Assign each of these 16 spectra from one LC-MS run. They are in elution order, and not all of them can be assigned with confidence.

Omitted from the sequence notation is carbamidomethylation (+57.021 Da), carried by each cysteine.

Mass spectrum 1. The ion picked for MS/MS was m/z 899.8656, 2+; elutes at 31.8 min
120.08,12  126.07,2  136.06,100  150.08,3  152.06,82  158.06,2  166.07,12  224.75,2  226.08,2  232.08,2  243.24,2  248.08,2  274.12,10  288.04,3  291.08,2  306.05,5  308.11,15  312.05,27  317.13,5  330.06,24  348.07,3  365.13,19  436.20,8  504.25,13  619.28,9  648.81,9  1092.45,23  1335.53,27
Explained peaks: 504.25 (y4); 619.28 (y5 +D); 1092.45 (y9); 1335.53 (y11 +NE); 308.11 (b2 +FC); 365.13 (b3 +G); 317.13 (internal CGV); 120.08 (imm. F)
Possible peptides:
#1 FCGVNETENEDNTNR 90%
Share of listed intensity explained: 29%

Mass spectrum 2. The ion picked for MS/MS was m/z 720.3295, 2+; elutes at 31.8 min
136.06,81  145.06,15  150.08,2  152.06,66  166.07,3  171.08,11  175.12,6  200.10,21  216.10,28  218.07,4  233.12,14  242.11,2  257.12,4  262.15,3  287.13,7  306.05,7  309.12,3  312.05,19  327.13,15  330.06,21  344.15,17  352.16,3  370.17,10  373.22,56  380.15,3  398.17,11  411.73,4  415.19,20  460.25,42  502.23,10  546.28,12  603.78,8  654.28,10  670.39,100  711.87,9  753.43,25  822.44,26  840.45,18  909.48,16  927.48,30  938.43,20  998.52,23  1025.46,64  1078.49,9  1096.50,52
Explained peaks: 175.12 (y1 +R); 373.22 (y3 +PT); 460.25 (y4 +S); 670.39 (y6 +PL); 938.43 (y8 +ST[Phospho]); 1025.46 (y9 +S); 1096.50 (y10 +A); 145.06 (b2 +SG); 216.10 (b3 +A); 344.15 (b4 +Q); 415.19 (b5 +A); 502.23 (b6 +S); 753.43 (y7-H3PO4); 840.45 (y8-H3PO4); 927.48 (y9-H3PO4); 998.52 (y10-H3PO4); 1078.49 (y10-H2O); 603.78 (y11-H2O²⁺); 327.13 (b4-NH3); 398.17 (b5-NH3); 200.10 (internal AQ); 257.12 (internal GAQ); 287.13 (internal QAS)
Possible peptides:
#1 SGAQASST[Phospho]PLSPTR 95%
Share of listed intensity explained: 65%

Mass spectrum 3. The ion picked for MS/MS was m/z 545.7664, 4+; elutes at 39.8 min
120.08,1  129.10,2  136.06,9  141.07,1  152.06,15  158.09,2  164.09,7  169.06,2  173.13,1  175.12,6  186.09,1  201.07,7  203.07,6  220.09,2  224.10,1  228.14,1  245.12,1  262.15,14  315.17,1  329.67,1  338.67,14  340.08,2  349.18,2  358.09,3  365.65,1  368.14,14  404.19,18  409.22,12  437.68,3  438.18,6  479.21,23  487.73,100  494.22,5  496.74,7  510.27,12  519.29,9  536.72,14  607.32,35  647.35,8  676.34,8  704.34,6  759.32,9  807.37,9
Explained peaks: 175.12 (y1 +R); 262.15 (y2 +S); 349.18 (y3 +S); 519.29 (y5 +AV); 647.35 (y6 +Q); 158.09 (y1-NH3); 245.12 (y2-NH3); 315.17 (y6-H2O²⁺); 437.68 (b8-H2O²⁺); 494.22 (b9-H2O²⁺)
Possible peptides:
#1 HRSSISGS[Phospho]LPSSGSLQAVSSR 30%
#2 HRSSISGSLPSSGS[Phospho]LQAVSSR 15%
#3 HRSSISGSLPSS[Phospho]GSLQAVSSR 10%
#4 HRSSISGSLPS[Phospho]SGSLQAVSSR 10%
The fragments leave the site open.

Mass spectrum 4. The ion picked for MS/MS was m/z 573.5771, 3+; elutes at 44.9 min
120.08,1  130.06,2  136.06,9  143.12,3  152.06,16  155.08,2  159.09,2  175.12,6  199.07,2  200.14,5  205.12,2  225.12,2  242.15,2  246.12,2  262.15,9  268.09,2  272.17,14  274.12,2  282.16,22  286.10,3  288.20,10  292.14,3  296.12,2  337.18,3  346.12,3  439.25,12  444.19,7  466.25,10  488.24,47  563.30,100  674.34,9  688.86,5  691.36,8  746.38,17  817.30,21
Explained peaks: 175.12 (y1 +R); 272.17 (y2 +P); 205.12 (y3²⁺ +H); 466.25 (y4 +G); 563.30 (y5 +P); 282.16 (y5²⁺); 691.36 (y6 +Q); 674.34 (y6-NH3); 199.07 (b2-H3PO4); 286.10 (b3-H3PO4); 817.30 (b7-H3PO4); 155.08 (internal PG); 242.15 (internal LQ); 292.14 (internal PGH); 346.12 (internal SEE); 159.09 (imm. W)
Possible peptides:
#1 S[Phospho]ESWSEELQPGHPR 70%
#2 SES[Phospho]WSEELQPGHPR 20%
#3 SESWS[Phospho]EELQPGHPR 5%
The fragments leave the site open.

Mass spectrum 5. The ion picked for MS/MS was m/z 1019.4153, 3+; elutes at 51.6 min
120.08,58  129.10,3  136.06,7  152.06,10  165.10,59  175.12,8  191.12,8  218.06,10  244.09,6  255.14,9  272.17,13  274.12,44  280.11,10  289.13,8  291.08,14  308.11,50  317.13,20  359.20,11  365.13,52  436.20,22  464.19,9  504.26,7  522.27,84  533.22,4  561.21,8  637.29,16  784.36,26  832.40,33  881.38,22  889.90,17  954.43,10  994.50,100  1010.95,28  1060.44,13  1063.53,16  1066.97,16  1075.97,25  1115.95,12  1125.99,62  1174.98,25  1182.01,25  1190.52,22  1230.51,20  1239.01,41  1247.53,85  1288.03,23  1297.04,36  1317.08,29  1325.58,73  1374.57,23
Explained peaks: 175.12 (y1 +R); 272.17 (y2 +P); 359.20 (y3 +S); 522.27 (y4 +Y); 637.29 (y5 +D); 784.36 (y6 +F); 994.50 (y8 +PI); 881.38 (y14²⁺); 1060.44 (y17²⁺ +NED); 308.11 (b2 +FC); 365.13 (b3 +G); 464.19 (b4 +V); 255.14 (y2-NH3); 504.26 (y4-H2O); 1063.53 (y9-H3PO4); 832.40 (y14-H3PO4²⁺); 889.90 (y15-H3PO4²⁺); 954.43 (y16-H3PO4²⁺); 1075.97 (y18-H3PO4²⁺); 1115.95 (y18-H2O²⁺); 561.21 (b5-NH3); 280.11 (a2); 436.20 (a4); 218.06 (internal CG); 244.09 (internal NE); 317.13 (internal CGV); 120.08 (imm. F)
Possible peptides:
#1 FCGVNETENEDNTNRDS[Phospho]PIFDYSPR 95%
Share of listed intensity explained: 50%

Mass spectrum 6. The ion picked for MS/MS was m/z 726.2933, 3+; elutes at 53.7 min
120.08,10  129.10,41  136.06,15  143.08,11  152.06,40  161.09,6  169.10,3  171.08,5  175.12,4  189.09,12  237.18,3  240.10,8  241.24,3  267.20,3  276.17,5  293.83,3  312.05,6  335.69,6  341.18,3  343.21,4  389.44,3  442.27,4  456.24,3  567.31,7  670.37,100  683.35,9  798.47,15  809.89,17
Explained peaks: 175.12 (y1 +R); 343.21 (y3 +AP); 442.27 (y4 +V); 670.37 (y6 +PM); 335.69 (y6²⁺); 798.47 (y7 +K); 567.31 (y10²⁺ +STF); 683.35 (y12²⁺ +TM); 189.09 (b2 +ST); 171.08 (b2-H2O); 161.09 (a2); 169.10 (internal AP); 276.17 (internal FK); 120.08 (imm. F)
Possible peptides:
#1 STSS[Phospho]S[Phospho]SDTMSTFKPMVAPR 15%
#2 STSS[Phospho]SS[Phospho]DTMSTFKPMVAPR 10%
#3 STSSS[Phospho]S[Phospho]DTMSTFKPMVAPR 10%
#4 STS[Phospho]SS[Phospho]SDTMSTFKPMVAPR 10%
The fragments leave the site open.

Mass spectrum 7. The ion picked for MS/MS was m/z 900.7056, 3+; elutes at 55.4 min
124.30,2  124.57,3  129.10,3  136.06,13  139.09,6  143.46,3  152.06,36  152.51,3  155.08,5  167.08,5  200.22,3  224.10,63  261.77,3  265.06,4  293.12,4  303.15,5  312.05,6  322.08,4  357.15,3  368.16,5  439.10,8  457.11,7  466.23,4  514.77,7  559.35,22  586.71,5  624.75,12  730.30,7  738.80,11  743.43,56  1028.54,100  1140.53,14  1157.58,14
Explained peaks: 559.35 (y5); 743.43 (y7 +PS); 1028.54 (y10 +PGM); 514.77 (y10²⁺); 1157.58 (y11 +E); 265.06 (b2 +S[Phospho]P); 322.08 (b3 +G); 129.10 (y1-H2O); 167.08 (b2-H3PO4); 224.10 (b3-H3PO4); 368.16 (b5-H3PO4); 155.08 (internal PG)
Possible peptides:
#1 S[Phospho]PGSGSQS[Phospho]SGWHEVEPGMPSPTTLK 30%
#2 S[Phospho]PGSGSQSS[Phospho]GWHEVEPGMPSPTTLK 25%
#3 S[Phospho]PGSGS[Phospho]QSSGWHEVEPGMPSPTTLK 25%
#4 S[Phospho]PGS[Phospho]GSQSSGWHEVEPGMPSPTTLK 5%
The fragments leave the site open.

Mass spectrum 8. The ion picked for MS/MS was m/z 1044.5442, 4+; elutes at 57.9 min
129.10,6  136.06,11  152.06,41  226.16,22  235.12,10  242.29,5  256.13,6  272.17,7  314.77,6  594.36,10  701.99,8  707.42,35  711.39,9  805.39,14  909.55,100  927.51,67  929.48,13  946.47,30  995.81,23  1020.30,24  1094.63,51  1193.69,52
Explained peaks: 272.17 (y2 +PR); 909.55 (y8); 1094.63 (y10 +NA); 1193.69 (y11 +V); 927.51 (y17²⁺); 594.36 (b6); 235.12 (internal PH); 256.13 (internal PGT)
Possible peptides:
#1 KPGTPLPPPATS[Phospho]PSSPRPLS[Phospho]PVPHVNNVVNAPLSINIPR 15%
#2 KPGTPLPPPATS[Phospho]PSS[Phospho]PRPLSPVPHVNNVVNAPLSINIPR 15%
#3 KPGTPLPPPATSPSS[Phospho]PRPLS[Phospho]PVPHVNNVVNAPLSINIPR 10%
The fragments leave the site open.

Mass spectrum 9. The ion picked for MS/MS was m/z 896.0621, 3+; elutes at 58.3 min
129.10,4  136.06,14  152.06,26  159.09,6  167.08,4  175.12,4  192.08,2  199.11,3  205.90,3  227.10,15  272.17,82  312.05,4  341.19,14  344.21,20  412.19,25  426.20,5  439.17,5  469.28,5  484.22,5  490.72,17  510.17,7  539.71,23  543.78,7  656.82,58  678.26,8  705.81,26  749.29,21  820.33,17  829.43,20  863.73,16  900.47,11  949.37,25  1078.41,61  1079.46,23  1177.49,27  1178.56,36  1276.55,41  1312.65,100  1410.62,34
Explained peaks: 175.12 (y1 +R); 272.17 (y2 +P); 439.17 (y3 +S[Phospho]); 1410.62 (y11); 705.81 (y11²⁺); 510.17 (b4); 678.26 (b6 +PA); 749.29 (b7 +A); 820.33 (b8 +A); 949.37 (b9 +E); 1078.41 (b10 +E); 539.71 (b10²⁺); 1177.49 (b11 +V); 1276.55 (b12 +V); 341.19 (y3-H3PO4); 469.28 (y4-H3PO4); 829.43 (y7-H3PO4); 900.47 (y8-H3PO4); 543.78 (y9-H3PO4²⁺); 1312.65 (y11-H3PO4); 656.82 (y11-H3PO4²⁺); 412.19 (b4-H3PO4); 426.20 (b9-H3PO4²⁺); 490.72 (b10-H3PO4²⁺); 199.11 (internal PE-CO); 227.10 (internal PE); 484.22 (internal PEWA); 159.09 (imm. W)
Possible peptides:
#1 DRAS[Phospho]PAAAEEVVPEWASCLKS[Phospho]PR 99%
Share of listed intensity explained: 82%

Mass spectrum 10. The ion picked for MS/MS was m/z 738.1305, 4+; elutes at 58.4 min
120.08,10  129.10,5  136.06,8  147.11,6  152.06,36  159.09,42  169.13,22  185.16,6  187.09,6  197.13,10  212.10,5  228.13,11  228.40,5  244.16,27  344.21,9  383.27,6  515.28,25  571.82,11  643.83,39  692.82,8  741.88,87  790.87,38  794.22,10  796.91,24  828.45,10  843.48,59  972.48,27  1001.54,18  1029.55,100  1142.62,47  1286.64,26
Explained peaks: 147.11 (y1 +K); 244.16 (y2 +P); 692.82 (y13²⁺); 790.87 (y15²⁺ +PV); 383.27 (b3 +LIR); 843.48 (b7); 1029.55 (b8 +W); 515.28 (b8²⁺); 1142.62 (b9 +I); 571.82 (b9²⁺); 129.10 (y1-H2O); 972.48 (y9-H3PO4); 1286.64 (y13-H3PO4); 643.83 (y13-H3PO4²⁺); 741.88 (y15-H3PO4²⁺); 169.13 (internal PV-CO); 197.13 (internal PV); 228.13 (internal VQ); 159.09 (imm. W)
Possible peptides:
#1 LIRPEYAWIVQPVSGAVYDRPGAS[Phospho]PK 90%
Share of listed intensity explained: 80%

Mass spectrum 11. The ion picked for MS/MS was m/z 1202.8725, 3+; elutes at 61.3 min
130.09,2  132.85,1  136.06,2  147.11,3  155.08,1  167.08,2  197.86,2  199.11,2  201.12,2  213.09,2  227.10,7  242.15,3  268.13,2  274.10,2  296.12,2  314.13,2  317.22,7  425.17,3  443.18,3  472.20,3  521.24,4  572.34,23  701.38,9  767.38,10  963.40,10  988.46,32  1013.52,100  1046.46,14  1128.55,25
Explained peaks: 147.11 (y1 +K); 317.22 (y3 +GL); 572.34 (y6 +GPT); 701.38 (y7 +E); 1013.52 (y10 +PSQ); 1128.55 (y11 +D); 1046.46 (y20²⁺); 130.09 (y1-NH3); 201.12 (a2); 155.08 (internal GP); 199.11 (internal PT); 213.09 (internal DP); 227.10 (internal PE); 242.15 (internal LQ); 296.12 (internal PES-H2O); 314.13 (internal PES); 443.18 (internal PESE); 472.20 (internal PSTGE)
Possible peptides:
#1 EVDPSTGELQSLQMPESEGPS[Phospho]SLDPSQEGPTGLK 20%
#2 EVDPSTGELQSLQMPESEGPSS[Phospho]LDPSQEGPTGLK 20%
#3 EVDPSTGELQSLQMPES[Phospho]EGPSSLDPSQEGPTGLK 15%
The fragments leave the site open.

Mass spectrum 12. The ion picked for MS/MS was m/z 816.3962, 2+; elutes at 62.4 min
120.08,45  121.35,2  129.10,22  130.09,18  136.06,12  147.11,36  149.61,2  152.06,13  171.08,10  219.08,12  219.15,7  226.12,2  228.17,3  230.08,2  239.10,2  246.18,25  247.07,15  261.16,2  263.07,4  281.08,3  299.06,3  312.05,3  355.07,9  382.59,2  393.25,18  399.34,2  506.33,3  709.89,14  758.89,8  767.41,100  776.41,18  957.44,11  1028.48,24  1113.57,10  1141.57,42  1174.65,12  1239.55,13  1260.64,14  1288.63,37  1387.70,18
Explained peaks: 147.11 (y1 +K); 246.18 (y2 +V); 393.25 (y3 +F); 506.33 (y4 +L); 247.07 (b2 +DM); 1239.55 (b11); 129.10 (y1-H2O); 130.09 (y1-NH3); 228.17 (y2-H2O); 1174.65 (y11-H3PO4); 709.89 (y13-H3PO4²⁺); 957.44 (b9-H3PO4); 1028.48 (b10-H3PO4); 1141.57 (b11-H3PO4); 1288.63 (b12-H3PO4); 1387.70 (b13-H3PO4); 219.08 (a2); 767.41 (p-H3PO4²⁺); 261.16 (internal LF); 120.08 (imm. F)
Possible peptides:
#1 DMLGSLRDS[Phospho]ALFVK 70%
#2 DMLGS[Phospho]LRDSALFVK 30%
The fragments leave the site open.

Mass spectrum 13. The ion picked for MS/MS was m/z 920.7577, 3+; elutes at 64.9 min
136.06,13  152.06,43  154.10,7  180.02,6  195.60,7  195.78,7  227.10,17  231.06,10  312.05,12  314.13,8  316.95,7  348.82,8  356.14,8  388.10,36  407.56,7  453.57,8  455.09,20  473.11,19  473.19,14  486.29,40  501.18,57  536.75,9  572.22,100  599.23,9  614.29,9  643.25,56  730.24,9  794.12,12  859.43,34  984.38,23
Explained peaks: 486.29 (y4); 859.43 (y8); 314.13 (b3 +SPE); 614.29 (b6 +TQA)
Possible peptides:
#1 SPETQAPLWT[Phospho]PEEINQGAMNPLEK 40%
#2 S[Phospho]PETQAPLWTPEEINQGAMNPLEK 20%
The fragments leave the site open.

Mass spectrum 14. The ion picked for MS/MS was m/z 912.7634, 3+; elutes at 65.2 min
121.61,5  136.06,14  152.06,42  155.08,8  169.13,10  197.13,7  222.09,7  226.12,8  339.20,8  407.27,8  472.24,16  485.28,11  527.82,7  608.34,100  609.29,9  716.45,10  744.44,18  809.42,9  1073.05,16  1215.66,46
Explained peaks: 472.24 (y5); 609.29 (y6 +H); 809.42 (y8 +SI); 1215.66 (y12); 608.34 (y12²⁺); 155.08 (internal PG); 226.12 (internal PGA); 339.20 (internal PGAI)
Possible peptides:
#1 EPHLNYS[Phospho]PTCLEPPVLSIHPGAID 35%
#2 EPHLNY[Phospho]SPTCLEPPVLSIHPGAID 20%
The fragments leave the site open.

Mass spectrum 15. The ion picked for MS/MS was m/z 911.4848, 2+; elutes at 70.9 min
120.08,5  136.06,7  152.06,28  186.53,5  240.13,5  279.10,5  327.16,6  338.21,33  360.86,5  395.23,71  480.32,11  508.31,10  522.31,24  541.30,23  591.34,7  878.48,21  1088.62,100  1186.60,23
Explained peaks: 522.31 (y4); 1186.60 (y10); 338.21 (b3 +[Gln->pyro-Glu]-QLL); 395.23 (b4 +G); 508.31 (b5 +L); 591.34 (y5-H3PO4); 878.48 (y8-H3PO4); 1088.62 (y10-H3PO4); 480.32 (a5)
Possible peptides:
#1 [Gln->pyro-Glu]-QLLGLQPISTVS[Phospho]PLHR 85%
Share of listed intensity explained: 77%

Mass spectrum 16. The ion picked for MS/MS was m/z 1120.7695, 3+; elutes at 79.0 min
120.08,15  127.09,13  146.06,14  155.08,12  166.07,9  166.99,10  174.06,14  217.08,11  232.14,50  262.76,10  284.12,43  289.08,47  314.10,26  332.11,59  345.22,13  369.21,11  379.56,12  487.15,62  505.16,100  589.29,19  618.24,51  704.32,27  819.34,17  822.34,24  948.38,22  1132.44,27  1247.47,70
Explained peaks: 232.14 (y2 +GR); 345.22 (y3 +L); 589.29 (y5 +DE); 704.32 (y6 +D); 819.34 (y7 +D); 948.38 (y8 +E); 174.06 (b1 +[Acetyl]-M); 289.08 (b2 +D); 505.16 (b4 +TD); 618.24 (b5 +L); 1132.44 (y10-H3PO4); 1247.47 (y11-H3PO4); 822.34 (y15-H3PO4²⁺); 487.15 (b4-H2O); 146.06 (a1); 127.09 (internal GP-CO); 155.08 (internal GP); 217.08 (internal DT); 284.12 (internal GPE); 314.10 (internal DTD-H2O); 332.11 (internal DTD); 120.08 (imm. F)
Possible peptides:
#1 [Acetyl]-MDTDLYDEFGNYIGPELDS[Phospho]DEDDDELGR 90%
Share of listed intensity explained: 94%

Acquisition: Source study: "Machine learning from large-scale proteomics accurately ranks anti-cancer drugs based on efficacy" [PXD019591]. Species of origin: Homo sapiens. Sample conditions: material: cancer cell line. The protease here was trypsin. Which instrument? Q Exactive Plus.